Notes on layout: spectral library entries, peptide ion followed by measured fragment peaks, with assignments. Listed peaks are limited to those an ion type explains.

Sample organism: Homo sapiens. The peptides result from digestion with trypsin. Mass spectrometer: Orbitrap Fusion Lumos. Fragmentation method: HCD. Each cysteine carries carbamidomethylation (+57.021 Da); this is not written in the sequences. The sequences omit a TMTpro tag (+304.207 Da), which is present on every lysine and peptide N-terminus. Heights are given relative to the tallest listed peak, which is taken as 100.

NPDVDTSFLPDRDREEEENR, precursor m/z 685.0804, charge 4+
120.0807 15 Imm-F
175.1187 19 y1
213.0866 20 internal PD
272.1351 12 y2-NH3
289.1615 56 y2
411.5250 49 y9+++
418.2043 10 y3
419.2574 100 b1
427.1819 12 internal PDVD
481.2201 37 y7++
547.2468 12 y4
607.7786 10 y9-H2O++
608.2749 13 y9-NH3++
616.7843 11 y9++
631.3373 88 b3
631.6290 71 y15+++
676.2892 8 y5
680.5770 13 precursor-H2O++++
680.8275 32 precursor-NH3++++
681.0757 30 precursor-NH3++++ 13C
702.9943 25 y17+++
703.3286 45 y17+++ 13C
713.8189 15 y11-H2O++
714.3120 44 y11-NH3++
722.8248 9 y11++
730.4059 18 b4
770.8549 15 y12-NH3++
773.6871 27 y19+++
805.3322 13 y6
817.0532 12 b18+++
817.3868 30 b18+++ 13C
844.3885 20 y13-NH3++
845.4329 49 b5
887.4113 9 y14-H2O++
887.9059 23 y14-NH3++
888.9385 11 b13++
896.4166 10 y14++
937.9337 11 y15-H2O++
938.4307 32 y15-NH3++
946.9392 14 y15++
947.4411 19 y15++ 13C
995.4474 10 y16-H2O++
995.9438 26 y16-NH3++
1004.4540 11 y16++
1015.5004 9 b7-H2O
1045.4799 13 y17-NH3++
1151.0216 16 y19-H2O++
1151.5205 36 y19-NH3++
1160.0272 15 y19++
1160.5281 32 y19++ 13C
Est. probability: 99%

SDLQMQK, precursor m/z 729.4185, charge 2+
305.2141 33 tag ion
392.2465 19 b1
451.3199 65 y1
507.2733 99 b2
562.3519 18 y2-NH3
579.3785 51 y2
592.3630 8 a3
620.3572 38 b3
710.4187 67 y3
720.4159 24 precursor-H2O++
720.9058 20 precursor-NH3++
748.4157 100 b4
821.4508 12 y4-NH3
838.4769 34 y4
851.4636 9 a5
879.4565 50 b5
951.5607 47 y5
979.5211 11 a6
1007.5144 65 b6
1066.5867 15 y6
Est. probability: 99%

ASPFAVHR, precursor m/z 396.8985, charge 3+
110.0714 21 Imm-H
120.0809 3 Imm-F
156.5926 3 y2++
157.1084 2 y1-H2O
158.0924 5 y1-NH3
175.1189 37 y1
206.1265 1 y3++
209.1416 2 internal VH-CO
217.1333 7 internal PF-CO
237.1344 4 internal VH
245.1284 2 internal PF
294.1670 3 y2-H2O
295.1511 15 y2-NH3
305.2142 13 tag ion
308.1714 5 internal AVH
312.1777 20 y2
316.1650 2 internal PFA
348.2566 13 a1
376.2516 63 b1
394.2192 4 y3-NH3
411.2459 20 y3
435.2888 12 a2
445.2730 33 b2-H2O
463.2836 100 b2
465.2562 6 y4-NH3
482.2828 49 y4
612.3244 2 y5-NH3
629.3508 27 y5
679.4089 5 a4
707.4039 6 b4
726.4031 4 y6
778.4414 2 b5
Est. probability: 99%

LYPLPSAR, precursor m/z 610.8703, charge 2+
136.0757 6 Imm-Y
158.0923 7 y1-NH3
175.1188 56 y1
229.1293 7 y2-NH3
238.1183 8 internal PSA-H2O
246.1558 7 y2
256.1290 5 internal PSA
305.2142 21 tag ion
316.1613 6 y3-NH3
390.3036 25 a1
413.2140 68 y4-NH3
418.2987 79 b1
430.2406 30 y4
553.3667 11 a2
581.3621 100 b2
601.8641 11 precursor-H2O++
623.3505 20 y6-NH3
640.3771 69 y6
678.4146 9 b3
763.5035 21 a4
786.4141 12 y7-NH3
791.4983 67 b4
803.4401 69 y7
975.5822 8 b6
Est. probability: 99%

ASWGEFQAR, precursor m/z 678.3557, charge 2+
120.0805 38 Imm-F
158.0919 17 y1-NH3
175.1183 63 y1
229.1286 10 y2-NH3
246.1551 12 y2
305.2135 14 tag ion
348.2559 20 a1
357.1867 9 y3-NH3
374.2139 8 y3
376.2508 40 b1
460.1819 6 internal SWGE
463.2831 20 b2
504.2552 9 y4-NH3
521.2816 62 y4
621.3664 10 a3
631.3509 6 b3-H2O
649.3611 19 b3
650.3229 5 y5
669.3483 12 precursor-H2O++
706.3837 26 b4
707.3448 21 y6
807.4303 13 a5
835.4257 100 b5
893.4237 28 y7
954.4978 10 a6
980.4557 57 y8
982.4940 31 b6
1110.5521 19 b7
Est. probability: 99%